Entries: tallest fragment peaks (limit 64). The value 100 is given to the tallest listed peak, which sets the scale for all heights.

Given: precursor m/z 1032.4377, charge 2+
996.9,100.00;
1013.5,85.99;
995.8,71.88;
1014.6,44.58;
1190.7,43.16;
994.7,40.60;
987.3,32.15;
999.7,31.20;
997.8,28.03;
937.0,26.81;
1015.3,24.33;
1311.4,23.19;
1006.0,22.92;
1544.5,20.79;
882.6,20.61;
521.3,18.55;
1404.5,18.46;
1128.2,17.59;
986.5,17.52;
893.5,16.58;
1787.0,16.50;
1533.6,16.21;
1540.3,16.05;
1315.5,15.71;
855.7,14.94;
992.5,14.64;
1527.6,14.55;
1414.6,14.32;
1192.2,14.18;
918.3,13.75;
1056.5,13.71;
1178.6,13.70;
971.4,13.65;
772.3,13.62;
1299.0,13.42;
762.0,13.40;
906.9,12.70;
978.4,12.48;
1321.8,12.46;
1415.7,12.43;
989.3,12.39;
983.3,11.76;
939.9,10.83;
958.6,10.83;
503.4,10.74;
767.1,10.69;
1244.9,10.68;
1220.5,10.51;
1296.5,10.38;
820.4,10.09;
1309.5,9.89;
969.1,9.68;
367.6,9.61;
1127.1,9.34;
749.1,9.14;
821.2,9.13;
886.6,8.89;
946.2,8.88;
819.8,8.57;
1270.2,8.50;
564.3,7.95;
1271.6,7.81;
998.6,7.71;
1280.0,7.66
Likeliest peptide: GVEEVKDEGDADAVEGQGEM (0.90)
Chemical formula: C82H130N22O38S
Matched intensity: 14%
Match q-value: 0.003
Protein match: Scaffold protein Nfu/NifU N-terminal domain-containing protein (KP509_23G084400, A0A8T2S1T4)
Species: Ceratopteris richardii
Measured neutral mass: 2062.861 Da
Order not fixed by the main ion series: G1-E8, G9-D12, G16-G18, E19-M20
Ion assignments: 521.3 is y5; 1404.5 is y14-H2O; 893.5 is b18 2+; 1315.5 is b13; 1414.6 is b14; 918.3 is y9-NH3; 1178.6 is y12; 772.3 is b15 2+; 1415.7 is b14 iso1; 989.3 is y10-NH3; 820.4 is y8; 749.1 is y7

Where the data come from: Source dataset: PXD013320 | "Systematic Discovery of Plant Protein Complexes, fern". The sample analysed here came from Ceratopteris richardii. The sample: run type: fraction series; material: frond extract; extract: native extract, size exclusion chromatography. The peptides come from proteins digested with trypsin. Source instrument: Orbitrap Fusion. The fragment scans are low resolution (about ±0.5 m/z).